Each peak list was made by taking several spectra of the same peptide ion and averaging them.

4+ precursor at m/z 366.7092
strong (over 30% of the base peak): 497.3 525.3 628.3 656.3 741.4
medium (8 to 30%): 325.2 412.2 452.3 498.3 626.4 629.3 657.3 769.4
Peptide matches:
1. LDGRPVMIIGHQK (confidence 90%)
Modifications: none
Molecular formula: C64H110N20O17S
Calculated monoisotopic mass: 1462.8079 Da
Intensity explained: 11%
Protein: Acetyl-coenzyme A carboxylase carboxyl transferase subunit alpha (accA, P0ABD5)
Residues: 108-120
Organism: Escherichia coli
Matched peaks:
  412.2 y3
  452.3 y4-NH3
  769.4 b7

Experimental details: Derived from Escherichia coli. Precursors were fragmented using HCD. Fragment m/z values are accurate only to about 0.5.